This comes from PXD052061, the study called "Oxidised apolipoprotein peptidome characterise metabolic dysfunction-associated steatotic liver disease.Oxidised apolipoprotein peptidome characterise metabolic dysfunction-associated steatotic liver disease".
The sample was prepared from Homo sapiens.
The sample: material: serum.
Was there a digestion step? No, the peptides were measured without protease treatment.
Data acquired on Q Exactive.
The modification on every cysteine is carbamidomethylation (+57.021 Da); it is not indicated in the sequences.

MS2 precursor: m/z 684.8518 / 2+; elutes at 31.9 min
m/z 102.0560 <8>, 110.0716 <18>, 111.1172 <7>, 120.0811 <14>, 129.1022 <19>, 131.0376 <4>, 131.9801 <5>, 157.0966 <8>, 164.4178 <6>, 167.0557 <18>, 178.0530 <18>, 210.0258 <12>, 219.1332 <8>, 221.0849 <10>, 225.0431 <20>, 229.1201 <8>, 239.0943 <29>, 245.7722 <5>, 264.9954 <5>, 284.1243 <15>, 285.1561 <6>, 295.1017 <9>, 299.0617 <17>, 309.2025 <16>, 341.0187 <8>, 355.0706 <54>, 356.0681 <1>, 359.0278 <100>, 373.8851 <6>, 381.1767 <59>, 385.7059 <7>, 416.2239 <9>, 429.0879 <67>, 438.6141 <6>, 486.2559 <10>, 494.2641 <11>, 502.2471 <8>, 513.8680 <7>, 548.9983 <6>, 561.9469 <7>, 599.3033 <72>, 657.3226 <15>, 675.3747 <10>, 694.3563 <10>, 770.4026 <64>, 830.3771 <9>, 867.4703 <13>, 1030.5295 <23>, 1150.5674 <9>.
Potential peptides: {"GVQKEDIPPADLS": 0.99}
Chemical formula: C59H97N15O22
Precursor mass error: -3.1 ppm
Explained intensity: 37%
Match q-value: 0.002
Species: Homo sapiens
Precursor neutral mass: 1367.689 Da
Peak identities:
599.3033,y6
770.4026,b7
381.1767,internal-PPAD
129.1022,a2
657.3226,b6
284.1243,internal-PAD
494.2641,internal-PPADL
486.2559,internal-KEDI
1150.5674,b11
102.0560,Imm-E
157.0966,b2
502.2471,y5
219.1332,y2
385.7059,b7²⁺
285.1561,b3